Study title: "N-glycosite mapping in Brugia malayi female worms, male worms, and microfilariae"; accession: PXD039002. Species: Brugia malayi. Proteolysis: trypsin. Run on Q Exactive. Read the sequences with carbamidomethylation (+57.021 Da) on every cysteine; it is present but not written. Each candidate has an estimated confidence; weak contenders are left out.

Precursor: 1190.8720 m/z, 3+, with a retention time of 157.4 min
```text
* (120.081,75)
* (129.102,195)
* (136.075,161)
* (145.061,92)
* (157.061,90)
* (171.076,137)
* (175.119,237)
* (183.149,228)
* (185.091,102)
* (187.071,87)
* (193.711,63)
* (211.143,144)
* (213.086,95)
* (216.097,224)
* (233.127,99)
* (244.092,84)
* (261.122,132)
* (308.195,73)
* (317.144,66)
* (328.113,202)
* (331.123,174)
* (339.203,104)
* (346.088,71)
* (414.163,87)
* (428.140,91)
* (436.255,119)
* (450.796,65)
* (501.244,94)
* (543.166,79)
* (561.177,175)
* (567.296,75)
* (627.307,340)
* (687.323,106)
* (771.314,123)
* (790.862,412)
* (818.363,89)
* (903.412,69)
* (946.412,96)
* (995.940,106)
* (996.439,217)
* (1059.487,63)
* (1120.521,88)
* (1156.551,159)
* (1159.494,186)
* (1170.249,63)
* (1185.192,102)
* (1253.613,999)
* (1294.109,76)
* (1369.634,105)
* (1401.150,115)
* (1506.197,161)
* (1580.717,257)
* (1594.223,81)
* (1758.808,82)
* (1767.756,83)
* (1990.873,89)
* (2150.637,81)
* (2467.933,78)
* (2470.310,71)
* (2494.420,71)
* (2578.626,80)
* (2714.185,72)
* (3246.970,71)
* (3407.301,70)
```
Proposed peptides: {"SGADDDPITNTTDKPYLGEPDDPPLQMWYYR": "highly likely"}
Mods: none
Elemental formula: C158H228N38O55S
Theoretical neutral mass: 3569.5933 Da
Explained intensity: 73%
Organism: Brugia malayi
Residues whose order the peaks leave open: S1-G2, P7-I8, T9-E19, P20-D22, P24-L25
Peak labels:
```text
* (120.081,75) (?)
* (129.102,195) (?)
* (136.075,161) (imm. Y)
* (145.061,92) (b2)
* (157.061,90) (?)
* (171.076,137) (?)
* (175.119,237) (y1)
* (183.149,228) (int PI-CO)
* (185.091,102) (int DP-CO)
* (187.071,87) (int AD)
* (193.711,63) (?)
* (211.143,144) (int PI)
* (213.086,95) (int DP)
* (216.097,224) (b3)
* (233.127,99) (int PY-CO)
* (244.092,84) (int GAD)
* (261.122,132) (int PY)
* (308.195,73) (int PPL)
* (317.144,66) (int TNT)
* (328.113,202) (int DDP)
* (331.123,174) (b4)
* (339.203,104) (int PLQ)
* (346.088,71) (int DDD)
* (414.163,87) (?)
* (428.140,91) (b5-H2O)
* (436.255,119) (int PPLQ)
* (450.796,65) (?)
* (501.244,94) (y3)
* (543.166,79) (b6-H2O)
* (561.177,175) (b6)
* (567.296,75) (int PPLQM)
* (627.307,340) (y9^2)
* (687.323,106) (y4)
* (771.314,123) (b8)
* (790.862,412) (y12^2)
* (818.363,89) (y5)
* (903.412,69) (?)
* (946.412,96) (y6)
* (995.940,106) (b19^2)
* (996.439,217) (b19^2 iso1)
* (1059.487,63) (?)
* (1120.521,88) (?)
* (1156.551,159) (y8)
* (1159.494,186) (b22^2)
* (1170.249,63) (?)
* (1185.192,102) (precursor-NH3^3)
* (1253.613,999) (y9)
* (1294.109,76) (?)
* (1369.634,105) (?)
* (1401.150,115) (?)
* (1506.197,161) (?)
* (1580.717,257) (y12)
* (1594.223,81) (?)
* (1758.808,82) (?)
* (1767.756,83) (?)
* (1990.873,89) (b19)
* (2150.637,81) (?)
* (2467.933,78) (?)
* (2470.310,71) (?)
* (2494.420,71) (?)
* (2578.626,80) (?)
* (2714.185,72) (?)
* (3246.970,71) (?)
* (3407.301,70) (?)
```